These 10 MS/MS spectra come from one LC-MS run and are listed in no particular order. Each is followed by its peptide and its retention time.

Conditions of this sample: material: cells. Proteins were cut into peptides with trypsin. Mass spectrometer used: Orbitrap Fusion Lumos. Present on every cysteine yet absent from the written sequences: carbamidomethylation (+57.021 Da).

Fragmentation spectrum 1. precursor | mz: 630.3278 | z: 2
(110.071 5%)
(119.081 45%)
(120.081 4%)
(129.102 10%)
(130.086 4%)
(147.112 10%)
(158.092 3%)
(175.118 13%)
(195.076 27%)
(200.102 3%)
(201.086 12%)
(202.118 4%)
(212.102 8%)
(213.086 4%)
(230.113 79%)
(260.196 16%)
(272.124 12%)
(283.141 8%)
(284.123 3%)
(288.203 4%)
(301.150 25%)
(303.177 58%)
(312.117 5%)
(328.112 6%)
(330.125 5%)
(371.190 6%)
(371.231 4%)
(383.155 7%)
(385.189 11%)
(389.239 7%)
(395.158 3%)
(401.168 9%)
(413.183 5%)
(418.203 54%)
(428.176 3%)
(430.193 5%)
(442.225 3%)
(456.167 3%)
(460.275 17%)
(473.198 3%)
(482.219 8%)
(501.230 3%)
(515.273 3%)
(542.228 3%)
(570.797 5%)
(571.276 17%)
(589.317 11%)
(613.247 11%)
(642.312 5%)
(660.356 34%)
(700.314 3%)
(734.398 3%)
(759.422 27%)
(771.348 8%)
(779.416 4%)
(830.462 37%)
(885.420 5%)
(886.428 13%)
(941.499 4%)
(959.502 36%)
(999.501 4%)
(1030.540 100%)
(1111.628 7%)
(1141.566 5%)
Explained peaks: 147.112 -> y1, 260.196 -> y2, 389.239 -> y3, 460.275 -> y4, 589.317 -> y5, 660.356 -> y6, 759.422 -> y7, 830.462 -> y8, 959.502 -> y9, 1030.540 -> y10, 230.113 -> b2, 301.150 -> b3, 430.193 -> b4, 501.230 -> b5, 129.102 -> y1-H2O, 130.086 -> y1-NH3, 371.231 -> y3-H2O, 941.499 -> y9-H2O, 1141.566 -> y11-NH3, 570.797 -> y11-H2O(2+), 212.102 -> b2-H2O, 213.086 -> b2-NH3, 283.141 -> b3-H2O, 284.123 -> b3-NH3, 202.118 -> a2, 200.102 -> internal-QA, 201.086 -> internal-AE, 272.124 -> internal-AEA, 371.190 -> internal-AEAV, 401.168 -> internal-AEAE
Possible peptides:
1. TQAEAVAEAELK [very strong]
Recorded at 7.5 min

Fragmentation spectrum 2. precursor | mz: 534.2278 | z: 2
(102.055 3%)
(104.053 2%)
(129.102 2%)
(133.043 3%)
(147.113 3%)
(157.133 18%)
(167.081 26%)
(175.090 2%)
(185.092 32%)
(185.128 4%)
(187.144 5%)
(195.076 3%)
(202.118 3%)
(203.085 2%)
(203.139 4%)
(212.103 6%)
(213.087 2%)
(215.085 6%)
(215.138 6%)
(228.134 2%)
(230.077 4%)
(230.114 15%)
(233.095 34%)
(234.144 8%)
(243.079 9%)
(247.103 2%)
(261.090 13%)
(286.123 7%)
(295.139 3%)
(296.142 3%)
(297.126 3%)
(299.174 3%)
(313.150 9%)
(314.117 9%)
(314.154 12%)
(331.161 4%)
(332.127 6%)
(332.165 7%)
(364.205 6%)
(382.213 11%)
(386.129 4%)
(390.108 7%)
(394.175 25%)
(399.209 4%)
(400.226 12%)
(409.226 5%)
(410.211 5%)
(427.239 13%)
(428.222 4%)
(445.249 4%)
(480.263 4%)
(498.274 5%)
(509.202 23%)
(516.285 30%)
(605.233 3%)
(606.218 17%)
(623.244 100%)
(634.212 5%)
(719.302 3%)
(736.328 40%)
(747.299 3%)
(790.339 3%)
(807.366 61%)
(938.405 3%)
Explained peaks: 147.113 -> y1, 234.144 -> y2, 394.175 -> y3, 509.202 -> y4, 623.244 -> y5, 736.328 -> y6, 807.366 -> y7, 938.405 -> y8, 261.090 -> b2, 332.127 -> b3, 129.102 -> y1-H2O, 605.233 -> y5-H2O, 606.218 -> y5-NH3, 719.302 -> y6-NH3, 790.339 -> y7-NH3, 243.079 -> b2-H2O, 314.117 -> b3-H2O, 102.055 -> a1, 233.095 -> a2, 157.133 -> internal-AI-CO, 175.090 -> internal-MA-CO, 185.128 -> internal-AI, 203.085 -> internal-MA, 228.134 -> internal-IN, 230.077 -> internal-ND, 390.108 -> internal-NDC, 104.053 -> immonium M, 133.043 -> immonium C(cam)
Possible peptides:
1. EMAINDCSK [very strong]
Recorded at 4.5 min

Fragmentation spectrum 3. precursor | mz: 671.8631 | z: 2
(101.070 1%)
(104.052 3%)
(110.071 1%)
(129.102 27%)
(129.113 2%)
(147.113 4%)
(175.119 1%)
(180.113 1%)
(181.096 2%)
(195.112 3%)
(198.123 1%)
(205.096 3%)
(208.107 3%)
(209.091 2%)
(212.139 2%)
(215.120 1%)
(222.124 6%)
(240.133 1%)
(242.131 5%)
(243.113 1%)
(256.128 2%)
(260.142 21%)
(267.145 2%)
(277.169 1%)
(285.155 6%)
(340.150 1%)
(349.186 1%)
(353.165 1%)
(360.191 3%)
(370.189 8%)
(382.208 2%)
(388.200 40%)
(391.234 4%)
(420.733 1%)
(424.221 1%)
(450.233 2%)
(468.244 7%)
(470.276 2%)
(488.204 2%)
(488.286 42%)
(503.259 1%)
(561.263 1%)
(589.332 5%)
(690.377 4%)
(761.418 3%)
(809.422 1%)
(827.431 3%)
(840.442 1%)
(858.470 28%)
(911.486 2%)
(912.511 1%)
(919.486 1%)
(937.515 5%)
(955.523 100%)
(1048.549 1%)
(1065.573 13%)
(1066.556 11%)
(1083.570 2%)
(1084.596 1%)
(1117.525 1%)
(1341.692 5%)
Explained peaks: 147.113 -> y1, 391.234 -> y3, 488.286 -> y4, 589.332 -> y5, 690.377 -> y6, 761.418 -> y7, 858.470 -> y8, 955.523 -> y9, 260.142 -> b2, 388.200 -> b3, 129.102 -> y1-H2O, 470.276 -> y4-H2O, 420.733 -> y8-H2O(2+), 937.515 -> y9-H2O, 1065.573 -> y10-H2O, 1066.556 -> y10-NH3, 242.131 -> b2-H2O, 243.113 -> b2-NH3, 370.189 -> b3-H2O, 195.112 -> internal-PP, 468.244 -> internal-PPATT, 101.070 -> immonium Q, 104.052 -> immonium M
Possible peptides:
1. MKQPPATTPPFK [very strong]
Recorded at 6.0 min

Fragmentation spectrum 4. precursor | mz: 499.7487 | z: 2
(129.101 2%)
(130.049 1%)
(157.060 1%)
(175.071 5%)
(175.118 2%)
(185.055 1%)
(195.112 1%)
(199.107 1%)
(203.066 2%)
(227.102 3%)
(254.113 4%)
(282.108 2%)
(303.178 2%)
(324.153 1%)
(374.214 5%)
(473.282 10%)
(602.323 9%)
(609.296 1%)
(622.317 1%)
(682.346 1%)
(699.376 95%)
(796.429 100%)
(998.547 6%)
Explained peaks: 175.118 -> y1, 303.178 -> y3, 374.214 -> y4, 473.282 -> y5, 602.323 -> y6, 699.376 -> y7, 796.429 -> y8, 203.066 -> b2, 682.346 -> y7-NH3, 185.055 -> b2-H2O, 282.108 -> b3-H2O, 175.071 -> a2, 195.112 -> internal-PP, 199.107 -> internal-PE-CO, 227.102 -> internal-PE, 324.153 -> internal-PPE
Possible peptides:
1. DSPPEVAGAR [very strong]
Recorded at 4.9 min

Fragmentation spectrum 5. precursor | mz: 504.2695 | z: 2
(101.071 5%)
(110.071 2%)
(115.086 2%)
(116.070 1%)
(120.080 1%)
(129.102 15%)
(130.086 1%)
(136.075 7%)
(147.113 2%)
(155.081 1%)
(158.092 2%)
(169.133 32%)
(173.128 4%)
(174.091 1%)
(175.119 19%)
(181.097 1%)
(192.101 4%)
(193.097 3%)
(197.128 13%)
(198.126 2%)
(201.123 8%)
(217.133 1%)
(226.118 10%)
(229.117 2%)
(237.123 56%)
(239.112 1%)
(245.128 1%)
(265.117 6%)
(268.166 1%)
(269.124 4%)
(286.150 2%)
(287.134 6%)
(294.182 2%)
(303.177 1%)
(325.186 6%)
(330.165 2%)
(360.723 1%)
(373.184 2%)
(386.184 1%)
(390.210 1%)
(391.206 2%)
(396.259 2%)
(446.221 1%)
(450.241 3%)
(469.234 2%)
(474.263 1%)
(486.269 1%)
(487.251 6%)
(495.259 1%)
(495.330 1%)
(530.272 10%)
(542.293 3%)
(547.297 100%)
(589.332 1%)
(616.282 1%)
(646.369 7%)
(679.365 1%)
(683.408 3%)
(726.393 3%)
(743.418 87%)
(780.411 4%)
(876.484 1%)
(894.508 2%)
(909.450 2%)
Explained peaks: 175.119 -> y1, 303.177 -> y2, 450.241 -> y3, 547.297 -> y4, 646.369 -> y5, 743.418 -> y6, 265.117 -> b2, 158.092 -> y1-NH3, 286.150 -> y2-NH3, 530.272 -> y4-NH3, 726.393 -> y6-NH3, 237.123 -> a2, 495.259 -> p-H2O(2+), 169.133 -> internal-PV-CO, 197.128 -> internal-PV, 217.133 -> internal-PF-CO, 245.128 -> internal-PF, 294.182 -> internal-PVP, 373.184 -> internal-PFQ, 101.071 -> immonium Q, 120.080 -> immonium F, 136.075 -> immonium Y
Possible peptides:
1. TYPVPFQR [very strong]
Recorded at 8.9 min

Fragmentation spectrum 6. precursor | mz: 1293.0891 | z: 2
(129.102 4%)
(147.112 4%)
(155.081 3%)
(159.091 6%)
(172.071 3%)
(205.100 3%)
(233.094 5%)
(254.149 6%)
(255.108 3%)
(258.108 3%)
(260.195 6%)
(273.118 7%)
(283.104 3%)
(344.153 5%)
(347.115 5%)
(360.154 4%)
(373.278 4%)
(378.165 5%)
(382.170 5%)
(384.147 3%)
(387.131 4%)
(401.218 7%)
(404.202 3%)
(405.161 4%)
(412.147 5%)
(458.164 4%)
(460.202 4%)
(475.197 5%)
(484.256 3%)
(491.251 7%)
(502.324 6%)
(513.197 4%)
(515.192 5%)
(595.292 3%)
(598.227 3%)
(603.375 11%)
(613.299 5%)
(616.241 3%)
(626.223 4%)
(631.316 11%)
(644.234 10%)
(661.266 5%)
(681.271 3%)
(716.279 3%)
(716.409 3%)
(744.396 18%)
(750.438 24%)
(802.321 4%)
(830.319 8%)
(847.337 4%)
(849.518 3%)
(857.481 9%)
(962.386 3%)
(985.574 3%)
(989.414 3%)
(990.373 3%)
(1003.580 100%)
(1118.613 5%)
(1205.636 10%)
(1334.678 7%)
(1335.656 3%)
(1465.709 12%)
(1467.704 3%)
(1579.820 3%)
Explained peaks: 147.112 -> y1, 260.195 -> y2, 373.278 -> y3, 502.324 -> y4, 603.375 -> y5, 750.438 -> y6, 849.518 -> y7, 1003.580 -> y9, 1118.613 -> y10, 1205.636 -> y11, 1334.678 -> y12, 1465.709 -> y13, 233.094 -> b2, 475.197 -> b5, 661.266 -> b7, 847.337 -> b8, 129.102 -> y1-H2O, 985.574 -> y9-H2O, 387.131 -> b4-NH3, 458.164 -> b5-NH3, 515.192 -> b6-NH3, 644.234 -> b7-NH3, 830.319 -> b8-NH3, 205.100 -> a2, 155.081 -> internal-PG, 172.071 -> internal-GN, 254.149 -> internal-PGV, 255.108 -> internal-TGN-H2O, 258.108 -> internal-AGE, 273.118 -> internal-TGN, 344.153 -> internal-TGNA, 347.115 -> internal-WC, 360.154 -> internal-FTE-H2O, 378.165 -> internal-FTE, 401.218 -> internal-PGVF, 405.161 -> internal-CLM, 460.202 -> internal-WCL, 491.251 -> internal-FTEL, 159.091 -> immonium W
Possible peptides:
1. MTGNAGEWCLMESDPGVFTELIK [very strong]
Recorded at 16.5 min

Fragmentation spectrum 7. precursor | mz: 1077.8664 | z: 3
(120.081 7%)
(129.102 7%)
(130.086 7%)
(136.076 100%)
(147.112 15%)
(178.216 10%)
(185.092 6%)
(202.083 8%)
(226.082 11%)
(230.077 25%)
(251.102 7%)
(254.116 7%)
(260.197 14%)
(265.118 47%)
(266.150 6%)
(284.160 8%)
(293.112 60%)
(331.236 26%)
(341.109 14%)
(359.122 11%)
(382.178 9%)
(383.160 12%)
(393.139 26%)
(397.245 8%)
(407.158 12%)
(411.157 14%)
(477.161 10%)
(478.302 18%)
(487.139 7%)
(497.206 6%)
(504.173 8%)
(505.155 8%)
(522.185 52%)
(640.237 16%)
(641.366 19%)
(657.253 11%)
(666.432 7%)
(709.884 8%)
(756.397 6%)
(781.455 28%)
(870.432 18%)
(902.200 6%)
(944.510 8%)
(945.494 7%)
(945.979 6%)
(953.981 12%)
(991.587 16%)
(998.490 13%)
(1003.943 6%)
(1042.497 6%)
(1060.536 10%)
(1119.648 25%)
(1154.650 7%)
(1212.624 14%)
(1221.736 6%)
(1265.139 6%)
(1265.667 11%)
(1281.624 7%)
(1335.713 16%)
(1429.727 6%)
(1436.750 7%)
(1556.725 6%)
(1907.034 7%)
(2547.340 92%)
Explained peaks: 147.112 -> y1, 260.197 -> y2, 331.236 -> y3, 478.302 -> y4, 641.366 -> y5, 756.397 -> y6, 870.432 -> y7, 998.490 -> y8, 1212.624 -> y10, 2547.340 -> y22, 293.112 -> b2, 407.158 -> b3, 522.185 -> b4, 129.102 -> y1-H2O, 130.086 -> y1-NH3, 1265.667 -> y22-NH3(2+), 504.173 -> b4-H2O, 505.155 -> b4-NH3, 265.118 -> a2, 185.092 -> internal-PS, 202.083 -> internal-ND-CO, 230.077 -> internal-ND, 266.150 -> internal-PSV-H2O, 284.160 -> internal-PSV, 382.178 -> internal-YFA, 393.139 -> internal-NDY, 397.245 -> internal-PSVI, 497.206 -> internal-DYFA, 666.432 -> internal-PSVILR, 120.081 -> immonium F, 136.076 -> immonium Y
Possible peptides:
1. YENDYPSVILRDPLQTDTLQNDYFAIK [very strong]
Recorded at 15.4 min

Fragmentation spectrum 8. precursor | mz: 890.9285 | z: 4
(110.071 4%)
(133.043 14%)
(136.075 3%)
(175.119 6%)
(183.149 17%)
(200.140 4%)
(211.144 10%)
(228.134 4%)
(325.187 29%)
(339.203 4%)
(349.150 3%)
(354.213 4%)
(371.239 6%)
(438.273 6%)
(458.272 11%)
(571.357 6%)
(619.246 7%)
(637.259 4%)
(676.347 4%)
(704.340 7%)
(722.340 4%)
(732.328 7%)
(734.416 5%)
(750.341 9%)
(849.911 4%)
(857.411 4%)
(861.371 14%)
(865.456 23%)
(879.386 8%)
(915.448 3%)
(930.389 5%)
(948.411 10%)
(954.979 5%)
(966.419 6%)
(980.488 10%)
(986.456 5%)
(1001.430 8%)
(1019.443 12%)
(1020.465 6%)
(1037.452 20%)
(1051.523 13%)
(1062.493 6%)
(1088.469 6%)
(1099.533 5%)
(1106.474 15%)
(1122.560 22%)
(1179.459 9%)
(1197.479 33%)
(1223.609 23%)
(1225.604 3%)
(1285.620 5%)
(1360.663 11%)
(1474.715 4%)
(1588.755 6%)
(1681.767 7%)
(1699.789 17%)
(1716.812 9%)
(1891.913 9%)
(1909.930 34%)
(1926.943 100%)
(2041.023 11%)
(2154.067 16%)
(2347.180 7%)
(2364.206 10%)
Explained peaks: 175.119 -> y1, 371.239 -> y3, 458.272 -> y4, 571.357 -> y5, 734.416 -> y6, 865.456 -> y7, 980.488 -> y8, 1051.523 -> y9, 1122.560 -> y10, 1223.609 -> y11, 1360.663 -> y12, 1474.715 -> y13, 1588.755 -> y14, 1716.812 -> y15, 915.448 -> y16(2+), 1926.943 -> y17, 2154.067 -> y19, 2364.206 -> y21, 637.259 -> b6, 750.341 -> b7, 879.386 -> b8, 966.419 -> b9, 1037.452 -> b10, 1197.479 -> b11, 354.213 -> y3-NH3, 1699.789 -> y15-NH3, 849.911 -> y15-H2O(2+), 1909.930 -> y17-NH3, 954.979 -> y17-H2O(2+), 2347.180 -> y21-NH3, 619.246 -> b6-H2O, 732.328 -> b7-H2O, 861.371 -> b8-H2O, 948.411 -> b9-H2O, 1019.443 -> b10-H2O, 1179.459 -> b11-H2O, 183.149 -> internal-PL-CO, 200.140 -> internal-LN-CO, 211.144 -> internal-PL, 228.134 -> internal-LN, 325.187 -> internal-PLN, 339.203 -> internal-PLQ, 438.273 -> internal-PLNL, 110.071 -> immonium H, 133.043 -> immonium C(cam), 136.075 -> immonium Y
Possible peptides:
1. EGPTDHLESACPLNLPLQNNHTAADMYLSPVR [very strong]
Recorded at 12.9 min

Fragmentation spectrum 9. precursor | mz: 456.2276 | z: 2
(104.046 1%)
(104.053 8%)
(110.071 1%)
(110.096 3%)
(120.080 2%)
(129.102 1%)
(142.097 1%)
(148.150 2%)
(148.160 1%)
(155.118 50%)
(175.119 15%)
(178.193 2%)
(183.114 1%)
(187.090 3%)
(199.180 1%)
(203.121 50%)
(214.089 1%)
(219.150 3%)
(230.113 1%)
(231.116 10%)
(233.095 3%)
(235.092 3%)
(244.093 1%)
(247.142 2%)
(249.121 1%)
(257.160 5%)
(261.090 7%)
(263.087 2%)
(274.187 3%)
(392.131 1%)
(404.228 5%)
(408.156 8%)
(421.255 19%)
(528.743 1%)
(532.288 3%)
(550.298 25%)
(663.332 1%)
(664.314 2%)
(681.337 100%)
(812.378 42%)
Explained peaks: 175.119 -> y1, 274.187 -> y2, 421.255 -> y3, 550.298 -> y4, 681.337 -> y5, 812.378 -> y6, 231.116 -> b2, 257.160 -> y2-NH3, 404.228 -> y3-NH3, 532.288 -> y4-H2O, 663.332 -> y5-H2O, 664.314 -> y5-NH3, 203.121 -> a2, 219.150 -> internal-FV-CO, 233.095 -> internal-ME-CO, 235.092 -> internal-MM-CO, 247.142 -> internal-FV, 261.090 -> internal-ME, 263.087 -> internal-MM, 392.131 -> internal-MME, 408.156 -> internal-MEF, 104.053 -> immonium M, 120.080 -> immonium F
Possible peptides:
1. VMMEFVR [very strong]
Recorded at 9.5 min

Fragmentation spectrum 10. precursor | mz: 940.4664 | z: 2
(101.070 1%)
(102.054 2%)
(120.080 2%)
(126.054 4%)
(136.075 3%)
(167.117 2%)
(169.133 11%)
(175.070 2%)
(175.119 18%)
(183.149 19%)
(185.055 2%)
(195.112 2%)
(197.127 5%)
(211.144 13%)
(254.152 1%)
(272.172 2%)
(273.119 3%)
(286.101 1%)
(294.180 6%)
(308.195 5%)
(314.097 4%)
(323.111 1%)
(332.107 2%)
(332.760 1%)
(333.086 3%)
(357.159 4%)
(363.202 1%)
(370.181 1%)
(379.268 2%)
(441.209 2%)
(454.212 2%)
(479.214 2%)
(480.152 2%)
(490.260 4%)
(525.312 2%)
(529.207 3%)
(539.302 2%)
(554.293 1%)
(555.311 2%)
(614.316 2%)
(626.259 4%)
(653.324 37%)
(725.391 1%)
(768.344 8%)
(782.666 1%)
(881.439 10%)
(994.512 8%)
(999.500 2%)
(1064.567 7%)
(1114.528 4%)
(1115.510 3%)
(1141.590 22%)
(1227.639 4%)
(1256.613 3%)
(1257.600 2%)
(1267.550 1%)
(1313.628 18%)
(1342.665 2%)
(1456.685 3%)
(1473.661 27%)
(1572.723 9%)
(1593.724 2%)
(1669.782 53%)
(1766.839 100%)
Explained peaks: 175.119 -> y1, 490.260 -> y4, 653.324 -> y5, 768.344 -> y6, 881.439 -> y7, 994.512 -> y8, 1141.590 -> y9, 1256.613 -> y10, 1313.628 -> y11, 1473.661 -> y12, 1572.723 -> y13, 1669.782 -> y14, 1766.839 -> y15, 211.144 -> b2, 308.195 -> b3, 999.500 -> b9, 273.119 -> y2-NH3, 183.149 -> a2, 167.117 -> internal-PP-CO, 169.133 -> internal-PV-CO, 195.112 -> internal-PP, 197.127 -> internal-PV, 294.180 -> internal-PPV, 333.086 -> internal-CGD, 357.159 -> internal-PVC, 454.212 -> internal-PPVC, 479.214 -> internal-LDYS, 480.152 -> internal-CGDF, 529.207 -> internal-PVCGD, 626.259 -> internal-PPVCGD, 120.080 -> immonium F, 136.075 -> immonium Y
Possible peptides:
1. LPPVCGDFLLDYSLDR [very strong]
Recorded at 15.9 min